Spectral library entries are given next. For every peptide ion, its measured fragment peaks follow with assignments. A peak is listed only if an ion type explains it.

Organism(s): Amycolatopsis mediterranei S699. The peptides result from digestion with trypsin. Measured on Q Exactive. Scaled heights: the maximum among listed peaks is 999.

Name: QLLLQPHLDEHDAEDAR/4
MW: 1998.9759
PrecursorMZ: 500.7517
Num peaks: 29
175.12 195 y1
199.18 265 int(LL-CO)
214.15 186 a2
224.14 135 b2-H2O
225.12 97 b2-NH3
227.18 122 int(LL)
235.12 262 int(PH)
242.15 186 b2
246.16 999 y2
338.21 60 b3-NH3
361.18 111 y3
450.31 52 b4-H2O
463.23 119 int(PHLD)
468.88 129 y12^3+
471.70 123 y8^2+
490.23 139 y4
496.25 129 prec-H2O^4+
496.50 133 prec-NH3^4+
520.79 137 b9-H2O^2+
561.26 323 y5
578.36 122 b5-H2O
585.32 116 b10-H2O^2+
585.75 105 y10^2+
654.28 235 y11^2+
676.29 316 y6
702.81 478 y12^2+
758.32 136 y13-NH3^2+
1057.42 148 y9
1170.50 154 y10
How sure: very strong

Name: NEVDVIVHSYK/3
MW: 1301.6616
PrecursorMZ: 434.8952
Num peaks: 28
102.06 354 imm(E)
110.07 336 imm(H)
129.10 255 y1-H2O
130.09 168 y1-NH3
136.08 136 imm(Y)
147.11 289 y1
187.11 999 int(VD-CO)
215.10 496 int(VD)
216.10 444 a2
225.10 145 int(HS)
226.08 224 b2-H2O
237.13 68 int(VH)
244.09 296 b2
267.64 120 y4^2+
314.17 140 int(VDV)
317.17 156 y5^2+
328.19 116 int(DVI)
373.71 388 y6^2+
397.21 433 y3
423.25 167 y7^2+
480.76 242 y8^2+
516.26 138 y4-H2O
534.27 620 y4
615.32 68 y5-H2O
633.33 806 y5
746.42 773 y6
845.48 170 y7
960.51 182 y8
How sure: very strong

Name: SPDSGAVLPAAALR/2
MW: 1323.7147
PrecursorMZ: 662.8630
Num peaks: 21
157.10 239 a2
175.12 160 y1
185.09 155 b2
213.09 156 int(PD)
282.11 73 b3-H2O
300.12 340 b3
387.15 68 b4
426.16 43 b5-H2O
428.18 72 int(PDSGA)
487.21 45 a6
497.20 115 b6-H2O
515.21 185 b6
527.25 41 int(PDSGAV)
598.37 999 y6
614.28 146 b7
711.45 632 y7
810.52 543 y8
881.56 236 y9
938.58 464 y10
1025.61 326 y11
1140.63 277 y12
How sure: very strong

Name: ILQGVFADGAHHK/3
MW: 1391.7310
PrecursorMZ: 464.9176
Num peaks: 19
101.07 368 imm(Q)
110.07 364 imm(H)
120.08 999 imm(F)
129.10 513 y1-H2O
130.09 113 y1-NH3
147.11 220 y1
199.18 791 a2
227.18 205 b2
284.17 232 y2
285.16 247 int(QGV)
299.17 126 int(LQG)
441.71 215 y8^2+
549.29 351 y5
574.78 215 y11-H2O^2+
575.28 191 y11-NH3^2+
664.31 426 y6
735.35 440 y7
882.42 463 y8
1038.52 190 y10
How sure: very strong

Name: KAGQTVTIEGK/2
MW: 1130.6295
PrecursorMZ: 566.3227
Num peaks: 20
84.05 31 imm(E-H2O)
84.08 971 imm(K-NH3)
86.10 148 imm(L/I)
101.11 60 a1
129.10 999 y1-H2O
130.09 60 y1-NH3
147.11 164 y1
186.12 158 y2-H2O
187.11 39 y2-NH3
200.14 42 b2
204.13 629 y2
315.17 184 y3-H2O
333.18 200 y3
446.26 43 y4
547.30 71 y5
557.81 51 prec-NH3^2+
686.38 43 b7
932.50 57 y9
986.51 57 y10-NH3
1003.54 41 y10
How sure: very strong

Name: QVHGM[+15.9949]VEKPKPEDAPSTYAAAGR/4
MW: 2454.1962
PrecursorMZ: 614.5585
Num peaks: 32
175.12 91 y1
185.09 26 int(PS)
200.14 126 a2
210.12 40 b2-H2O
226.15 39 int(KP)
232.14 43 y2
303.18 228 y3
304.66 34 y6^2+
342.13 28 int(PED)
347.18 35 b3-H2O
348.17 40 b3-NH3
365.19 68 b3
374.21 737 y4
413.17 31 int(PEDA)
445.25 999 y5
447.23 158 y9^2+
608.32 471 y6
638.31 36 int(PKPEDA)
644.31 28 y13-H2O^2+
668.32 105 b6
709.36 251 y7
737.36 26 b13-H2O^2+
737.86 29 b13-NH3^2+
743.36 45 y21^3+
772.88 108 b14-H2O^2+
773.38 253 b14-NH3^2+
780.33 75 b7-NH3
781.88 127 b14^2+
796.39 336 y8
865.41 76 b16-NH3^2+
875.43 71 y9-H2O
893.45 141 y9
How sure: very strong